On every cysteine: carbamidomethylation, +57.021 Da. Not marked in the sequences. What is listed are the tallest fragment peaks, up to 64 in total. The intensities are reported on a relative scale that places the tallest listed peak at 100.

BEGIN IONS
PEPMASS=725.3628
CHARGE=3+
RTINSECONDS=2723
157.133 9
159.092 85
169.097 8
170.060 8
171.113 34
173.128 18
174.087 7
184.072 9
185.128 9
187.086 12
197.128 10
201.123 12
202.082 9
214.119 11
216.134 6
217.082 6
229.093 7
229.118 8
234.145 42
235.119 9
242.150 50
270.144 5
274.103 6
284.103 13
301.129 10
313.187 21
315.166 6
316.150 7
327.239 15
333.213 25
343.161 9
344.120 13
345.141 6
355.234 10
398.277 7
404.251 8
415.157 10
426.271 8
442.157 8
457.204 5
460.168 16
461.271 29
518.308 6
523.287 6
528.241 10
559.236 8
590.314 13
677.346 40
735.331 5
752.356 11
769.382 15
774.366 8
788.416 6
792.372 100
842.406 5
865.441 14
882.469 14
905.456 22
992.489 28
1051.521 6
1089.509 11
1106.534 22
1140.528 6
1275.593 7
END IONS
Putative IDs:
1. LGALANNDLWNSIDSEGAVSK [firm]
Modified residues: none
Molecular formula: C93H148N26O34
Theoretical neutral mass: 2173.0651 Da
Error: +0.7 ppm
Intensity explained: 85%
Bond coverage: 16 of 20
Stretches of unproven order: L1-G2, N6-D8, S20-K21
Matched peaks:
157.133,int AL-CO
159.092,Imm-W
171.113,b2
173.128,int SI-CO
174.087,int NS-CO
184.072,int NS-H2O
185.128,int AL
201.123,int SI
202.082,int NS
216.134,y2-H2O
217.082,int SE
229.093,int NN
229.118,int DL
234.145,y2
242.150,b3
274.103,int SEG
301.129,int WN
313.187,int GALA
315.166,int NSI
316.150,int SID
327.239,a4
333.213,y3
343.161,int NDL
344.120,int NND
345.141,int SEGA
355.234,b4
398.277,a5
404.251,y4
415.157,int ANND
426.271,b5
457.204,int NNDL
461.271,y5
523.287,b6-NH3
590.314,y6
677.346,y7
752.356,b8-NH3
769.382,b8
774.366,y8-H2O
792.372,y8
865.441,b9-NH3
882.469,b9
905.456,y9
992.489,y10
1051.521,b10-NH3
1089.509,y11-NH3
1106.534,y11
1275.593,y12-NH3

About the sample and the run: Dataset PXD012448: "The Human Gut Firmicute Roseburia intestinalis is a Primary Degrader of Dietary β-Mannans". The sample was obtained from Roseburia intestinalis L1-82. Sample conditions: strain: L1-82; genome: PRJNA30005; medium: YCFA with 0.5% acetylated galactoglucomannan; time: mid-exponential phase. Enzymatic digestion was performed using trypsin. Acquisition details: instrument Q Exactive, fragmentation HCD.